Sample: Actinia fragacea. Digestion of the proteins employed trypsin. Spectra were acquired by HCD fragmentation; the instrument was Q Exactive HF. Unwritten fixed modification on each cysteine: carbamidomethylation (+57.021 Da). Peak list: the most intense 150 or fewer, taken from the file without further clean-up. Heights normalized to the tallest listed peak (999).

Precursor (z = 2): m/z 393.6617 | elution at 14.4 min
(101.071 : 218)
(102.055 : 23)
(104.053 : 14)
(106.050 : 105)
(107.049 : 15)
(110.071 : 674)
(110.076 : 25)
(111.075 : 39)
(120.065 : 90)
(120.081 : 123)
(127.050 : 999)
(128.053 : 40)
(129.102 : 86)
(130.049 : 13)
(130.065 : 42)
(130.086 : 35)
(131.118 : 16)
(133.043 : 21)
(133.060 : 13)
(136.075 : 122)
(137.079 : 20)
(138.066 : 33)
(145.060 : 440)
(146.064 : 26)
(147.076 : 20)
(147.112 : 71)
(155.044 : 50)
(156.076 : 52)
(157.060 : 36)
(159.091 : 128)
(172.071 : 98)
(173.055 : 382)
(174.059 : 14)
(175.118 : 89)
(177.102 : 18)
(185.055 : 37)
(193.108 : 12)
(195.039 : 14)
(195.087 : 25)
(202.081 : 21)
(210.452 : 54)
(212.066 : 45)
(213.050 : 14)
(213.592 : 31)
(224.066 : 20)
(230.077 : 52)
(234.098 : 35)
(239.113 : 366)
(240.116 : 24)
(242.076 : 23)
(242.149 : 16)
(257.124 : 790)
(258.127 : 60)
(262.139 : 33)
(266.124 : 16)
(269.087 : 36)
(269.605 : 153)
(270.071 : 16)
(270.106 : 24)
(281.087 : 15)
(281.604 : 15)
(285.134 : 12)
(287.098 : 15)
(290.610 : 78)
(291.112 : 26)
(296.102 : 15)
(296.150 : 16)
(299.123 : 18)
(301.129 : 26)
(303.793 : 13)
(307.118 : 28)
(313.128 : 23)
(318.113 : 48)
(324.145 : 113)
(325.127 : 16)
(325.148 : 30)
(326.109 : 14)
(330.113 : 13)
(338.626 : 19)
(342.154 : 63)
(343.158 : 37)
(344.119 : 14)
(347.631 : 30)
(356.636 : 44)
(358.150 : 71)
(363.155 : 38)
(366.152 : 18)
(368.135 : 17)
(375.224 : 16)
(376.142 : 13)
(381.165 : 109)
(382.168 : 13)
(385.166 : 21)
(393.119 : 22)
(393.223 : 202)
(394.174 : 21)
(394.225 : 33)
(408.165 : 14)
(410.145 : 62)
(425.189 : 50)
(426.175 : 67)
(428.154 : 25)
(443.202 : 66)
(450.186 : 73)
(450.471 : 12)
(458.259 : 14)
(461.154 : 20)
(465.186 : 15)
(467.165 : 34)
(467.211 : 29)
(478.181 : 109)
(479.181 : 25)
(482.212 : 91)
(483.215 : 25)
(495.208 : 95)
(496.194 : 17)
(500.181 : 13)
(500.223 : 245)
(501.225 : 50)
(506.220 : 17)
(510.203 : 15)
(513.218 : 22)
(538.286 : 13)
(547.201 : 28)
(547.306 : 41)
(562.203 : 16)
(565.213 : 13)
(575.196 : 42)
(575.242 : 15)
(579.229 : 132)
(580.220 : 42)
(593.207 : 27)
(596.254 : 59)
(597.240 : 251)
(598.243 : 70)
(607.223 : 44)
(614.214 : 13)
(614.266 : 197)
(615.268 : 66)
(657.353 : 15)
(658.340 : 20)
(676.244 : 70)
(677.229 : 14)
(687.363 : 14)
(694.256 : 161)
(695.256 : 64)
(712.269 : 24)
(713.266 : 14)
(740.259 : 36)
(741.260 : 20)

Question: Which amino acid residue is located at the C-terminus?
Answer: Threonine, T.

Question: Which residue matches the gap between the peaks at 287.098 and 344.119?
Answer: Delta = 57.021; match: glycine (G) (residue mass 57.021).

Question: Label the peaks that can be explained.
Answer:
120.065,y_1 +T
257.124,y_2 +H
443.202,y_3 +W
500.223,y_4 +G
614.266,y_5 +N
173.055,b_2 +GD
287.098,b_3 +N
344.119,b_4 +G
102.055,y_1-H2O
239.113,y_2-H2O
425.189,y_3-H2O
482.212,y_4-H2O
596.254,y_5-H2O
597.240,y_5-NH3
299.123,y_5-NH3++
712.269,y_6-NH3
356.636,y_6-NH3++
155.044,b_2-H2O
269.087,b_3-H2O
270.071,b_3-NH3
326.109,b_4-H2O
325.127,b_6-H2O++
145.060,a_2
172.071,internal NG
202.081,internal DN-CO
230.077,internal DN
296.150,internal WH-CO
324.145,internal WH
358.150,internal NGW
381.165,internal GWH
495.208,internal NGWH
110.071,imm(H)
159.091,imm(W)
111.075,imm(H) iso1
146.064,a_2 iso1
174.059,b_2 iso1
240.116,y_2-H2O iso1
258.127,y_2 iso1
325.148,internal WH iso1
382.168,internal GWH iso1
483.215,y_4-H2O iso1
501.225,y_4 iso1
598.243,y_5-NH3 iso1
615.268,y_5 iso1
713.266,y_6-NH3 iso1

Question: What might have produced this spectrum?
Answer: GDNGWHT
Confidence: secure

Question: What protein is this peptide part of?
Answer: DELTA-actitoxin-Ate1a (P61915, Actinia tenebrosa), residues 180 to 186 (not unique: other genes encoding it, 1).